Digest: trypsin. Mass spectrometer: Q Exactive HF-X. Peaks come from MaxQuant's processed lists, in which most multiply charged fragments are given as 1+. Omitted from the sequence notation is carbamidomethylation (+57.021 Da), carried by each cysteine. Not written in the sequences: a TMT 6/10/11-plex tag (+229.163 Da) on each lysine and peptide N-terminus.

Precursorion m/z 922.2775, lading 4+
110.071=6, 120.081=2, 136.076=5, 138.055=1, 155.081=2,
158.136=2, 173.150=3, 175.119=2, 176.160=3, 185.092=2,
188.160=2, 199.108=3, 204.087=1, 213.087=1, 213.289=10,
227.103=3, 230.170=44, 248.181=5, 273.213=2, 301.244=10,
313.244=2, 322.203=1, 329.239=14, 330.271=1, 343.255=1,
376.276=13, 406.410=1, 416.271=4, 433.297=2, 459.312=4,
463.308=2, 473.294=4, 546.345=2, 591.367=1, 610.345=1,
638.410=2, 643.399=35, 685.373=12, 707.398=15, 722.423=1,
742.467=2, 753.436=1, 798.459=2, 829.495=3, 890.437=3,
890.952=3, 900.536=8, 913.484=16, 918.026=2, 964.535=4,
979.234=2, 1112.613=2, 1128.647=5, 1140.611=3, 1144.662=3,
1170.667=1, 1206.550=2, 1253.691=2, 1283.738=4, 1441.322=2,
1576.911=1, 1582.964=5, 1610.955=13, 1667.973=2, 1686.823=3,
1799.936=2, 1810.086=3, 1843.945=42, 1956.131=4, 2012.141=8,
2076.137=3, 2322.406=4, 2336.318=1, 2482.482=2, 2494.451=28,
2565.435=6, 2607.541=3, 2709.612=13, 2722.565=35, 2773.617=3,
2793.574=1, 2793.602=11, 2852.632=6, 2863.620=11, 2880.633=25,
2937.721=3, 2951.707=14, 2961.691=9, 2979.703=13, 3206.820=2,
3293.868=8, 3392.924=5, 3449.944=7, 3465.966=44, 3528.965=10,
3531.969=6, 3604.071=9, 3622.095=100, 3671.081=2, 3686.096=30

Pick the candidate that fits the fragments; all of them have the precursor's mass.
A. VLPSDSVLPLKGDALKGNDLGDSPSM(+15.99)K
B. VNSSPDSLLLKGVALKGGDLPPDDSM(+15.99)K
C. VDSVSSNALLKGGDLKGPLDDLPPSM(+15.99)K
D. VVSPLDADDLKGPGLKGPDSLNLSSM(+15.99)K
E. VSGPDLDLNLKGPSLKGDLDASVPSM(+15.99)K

Result: E, VSGPDLDLNLKGPSLKGDLDASVPSM(+15.99)K.

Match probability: 0.98
Ions assigned: whole tag 230.170, b20 2722.565, y4-CH4SO 643.399, p 3686.096, b18 2494.451, b22 2880.633, b7 913.484, y4 707.398, a23 2951.707, b1 329.239, y1 376.276, y20-CH4SO 2709.612, b11 1610.955, b23 2979.703, b5 685.373, b21 2793.602, b22-NH3 2863.620, a1 301.244, b23-H2O 2961.691, y16-CH4SO 2012.141, y26-CH4SO 3293.868, y7-CH4SO 900.536, a22 2852.632, a11 1582.964, y9-CH4SO 1128.647, b3 473.294, y7 964.535, b2 416.271, y2-CH4SO 459.312, b16 2322.406, y22-CH4SO 2937.721, y20 2773.617, y16 2076.137, b9 1140.611, b19 2607.541, y6-CH4SO 829.495, y18-CH4SO 2482.482, b12 1667.973, y5-CH4SO 742.467, b10 1253.691, y3-CH4SO 546.345, b6 798.459, a9 1112.613, y25-CH4SO 3206.820, y13 2+ 918.026, y3 610.345